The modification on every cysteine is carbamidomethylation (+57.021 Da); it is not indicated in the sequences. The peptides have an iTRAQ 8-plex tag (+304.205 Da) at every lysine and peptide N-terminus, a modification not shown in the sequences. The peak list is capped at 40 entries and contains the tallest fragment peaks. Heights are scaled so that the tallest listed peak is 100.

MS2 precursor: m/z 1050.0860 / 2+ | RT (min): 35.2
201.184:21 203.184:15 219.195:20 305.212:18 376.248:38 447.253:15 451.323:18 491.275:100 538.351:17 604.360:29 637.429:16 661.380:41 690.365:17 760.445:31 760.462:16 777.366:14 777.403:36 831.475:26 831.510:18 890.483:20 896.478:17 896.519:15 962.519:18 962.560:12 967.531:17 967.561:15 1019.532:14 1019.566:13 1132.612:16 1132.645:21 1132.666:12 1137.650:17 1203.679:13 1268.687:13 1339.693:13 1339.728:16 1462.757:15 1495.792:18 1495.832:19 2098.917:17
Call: ADIGVAMGIAGSDVSK
Estimated confidence: 99%
PTMs: only the fixed ones | Theoretical neutral mass: 2098.1554 Da | Precursor mass error: +1.0 ppm | Share of listed intensity explained: 59% | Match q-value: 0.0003 | Order not shown by the fragments: G11-D13
Peaks accounted for: [(305.212, "whole tag"), (376.248, "b1"), (451.323, "y1"), (491.275, "b2"), (538.351, "y2"), (604.360, "b3"), (637.429, "y3"), (661.380, "b4"), (760.445, "b5"), (831.475, "b6"), (962.519, "b7"), (967.531, "y7"), (1019.566, "b8"), (1132.645, "b9"), (1137.650, "y9"), (1203.679, "b10"), (1268.687, "y10"), (1339.728, "y11"), (1462.757, "b13"), (1495.792, "y13")]

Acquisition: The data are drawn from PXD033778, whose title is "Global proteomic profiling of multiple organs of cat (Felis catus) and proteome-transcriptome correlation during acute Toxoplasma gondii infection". The specimen is from Felis catus. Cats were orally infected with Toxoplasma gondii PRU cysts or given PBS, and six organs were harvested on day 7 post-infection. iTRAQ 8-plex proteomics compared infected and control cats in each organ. Sample conditions: time: 7 days post-infection. The protease here was trypsin. Spectra were acquired on TripleTOF 5600.